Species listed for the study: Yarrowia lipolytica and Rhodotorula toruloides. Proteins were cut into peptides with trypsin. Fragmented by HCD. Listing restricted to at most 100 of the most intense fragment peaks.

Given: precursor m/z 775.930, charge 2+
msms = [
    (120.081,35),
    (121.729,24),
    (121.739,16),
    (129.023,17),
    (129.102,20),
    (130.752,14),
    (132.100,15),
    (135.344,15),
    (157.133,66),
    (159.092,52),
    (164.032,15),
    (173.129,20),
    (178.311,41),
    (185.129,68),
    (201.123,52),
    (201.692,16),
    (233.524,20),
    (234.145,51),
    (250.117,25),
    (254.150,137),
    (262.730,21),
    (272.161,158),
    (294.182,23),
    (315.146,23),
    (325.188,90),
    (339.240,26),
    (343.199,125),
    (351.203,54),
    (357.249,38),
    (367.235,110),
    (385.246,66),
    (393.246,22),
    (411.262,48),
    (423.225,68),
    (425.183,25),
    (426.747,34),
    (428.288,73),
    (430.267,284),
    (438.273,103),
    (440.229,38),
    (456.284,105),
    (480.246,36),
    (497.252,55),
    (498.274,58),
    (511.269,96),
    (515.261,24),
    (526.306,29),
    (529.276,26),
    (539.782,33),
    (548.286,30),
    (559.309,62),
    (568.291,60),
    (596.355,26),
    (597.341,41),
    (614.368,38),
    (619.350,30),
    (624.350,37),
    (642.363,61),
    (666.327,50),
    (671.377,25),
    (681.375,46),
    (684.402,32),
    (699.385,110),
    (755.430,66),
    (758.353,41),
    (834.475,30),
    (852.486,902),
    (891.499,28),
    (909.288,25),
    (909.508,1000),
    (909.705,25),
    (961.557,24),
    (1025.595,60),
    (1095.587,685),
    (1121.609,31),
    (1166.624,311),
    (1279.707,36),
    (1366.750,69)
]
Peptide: ALSLAWGPPVEPVSK - high
PTMs: none
Formula: C73H115N17O20
Bond coverage: 10 of 14
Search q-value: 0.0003
Taxon: Rhodotorula toruloides
Observed mass: 1549.845 Da
Order taken from the database: A1-L2, P9-V10, P12-V13, S14-K15
Annotation:
  909.508 y9
  852.486 y8
  1095.587 y10
  1166.624 y11
  430.267 y4
  272.161 b3
  254.150 b3-18
  367.235 b4-18
  699.385 b7
  456.284 b5
  438.273 b5-18
  428.288 a5
  1366.750 y13
  423.225 int. PPVE
  185.129 b2
  755.430 y7
  157.133 a2
  385.246 b4
  559.309 y5
  642.363 b6
  351.203 int. GPPV
  201.123 int. LS
  159.092 Imm-W
  234.145 y2
  681.375 b7-18
  357.249 a4
  614.368 a6
  624.350 b6-18
  1279.707 y12
  426.747 y8(2+)
  539.782 y10-17(2+)
  1121.609 b11
  619.350 int. PPVEPV
  834.475 y8-18
  891.499 y9-18
  294.182 int. PPV
  315.146 int. AWG
  129.102 y1-18
  173.129 int. LS-28